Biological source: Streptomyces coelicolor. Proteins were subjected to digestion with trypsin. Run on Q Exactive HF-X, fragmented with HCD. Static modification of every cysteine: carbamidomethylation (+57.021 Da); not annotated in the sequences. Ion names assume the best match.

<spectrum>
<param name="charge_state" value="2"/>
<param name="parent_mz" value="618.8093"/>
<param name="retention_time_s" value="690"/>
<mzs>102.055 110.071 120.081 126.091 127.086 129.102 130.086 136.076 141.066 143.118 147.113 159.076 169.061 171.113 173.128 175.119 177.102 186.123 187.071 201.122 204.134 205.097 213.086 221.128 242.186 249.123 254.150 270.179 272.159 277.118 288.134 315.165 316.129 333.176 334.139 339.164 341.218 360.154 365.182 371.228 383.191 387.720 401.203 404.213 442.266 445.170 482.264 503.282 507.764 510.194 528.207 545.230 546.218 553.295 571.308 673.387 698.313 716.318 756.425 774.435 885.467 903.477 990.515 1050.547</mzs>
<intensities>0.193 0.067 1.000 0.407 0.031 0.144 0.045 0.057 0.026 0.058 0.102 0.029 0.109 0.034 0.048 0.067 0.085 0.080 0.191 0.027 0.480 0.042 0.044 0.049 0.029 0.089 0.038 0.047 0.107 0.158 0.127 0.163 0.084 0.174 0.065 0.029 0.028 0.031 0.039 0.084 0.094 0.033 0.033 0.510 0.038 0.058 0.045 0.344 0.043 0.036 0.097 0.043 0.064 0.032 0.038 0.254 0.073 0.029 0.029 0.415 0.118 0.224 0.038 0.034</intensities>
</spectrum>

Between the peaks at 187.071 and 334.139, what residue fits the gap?
The interval measures 147.068 and matches phenylalanine (F), residue mass 147.068.

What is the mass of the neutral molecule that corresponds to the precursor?
The m/z less the proton mass (1.00728), all multiplied by 2, is 1235.604 Da.

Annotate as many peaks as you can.
y1 (147.113), y2 (204.134), y3 (333.176), y4 (404.213), y5 (503.282), y6 (673.387), y7 (774.435), y7++ (387.720), y8 (903.477), y9 (1050.547), b2 (187.071), b3 (334.139), y1-H2O (129.102), y1-NH3 (130.086), y2-H2O (186.123), y3-H2O (315.165), y7-H2O (756.425), y8-H2O (885.467), b2-H2O (169.061), b3-H2O (316.129), b4-H2O (445.170), b5-H2O (546.218), b6-H2O (716.318), a1 (102.055), a2 (159.076), int(VA) (171.113), int(GF-CO) (177.102), int(GF) (205.097), int(K[+42.0106]V-CO) (242.186), int(FE-CO) (249.123), int(TK[+42.0106]-H2O) (254.150), int(K[+42.0106]V) (270.179), int(TK[+42.0106]) (272.159), int(FE) (277.118), int(K[+42.0106]VA) (341.218), int(TK[+42.0106]V) (371.228), int(ETK[+42.0106]-H2O) (383.191), int(ETK[+42.0106]) (401.203), int(TK[+42.0106]VA) (442.266), imm. F (120.081), imm. K(ac)-NH3 (126.091), imm. K(ac) (143.118)

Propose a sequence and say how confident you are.
EGFETK[+42.0106]VAEGK - 0.99

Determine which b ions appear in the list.
b2 and b3.

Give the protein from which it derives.
Possible binding-protein-dependent transport lipoprotein (SCO7399, Q9L178), residues 177 to 187.

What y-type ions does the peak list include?
y1, y2, y3, y4, y5, y6, y7, y8 and y9.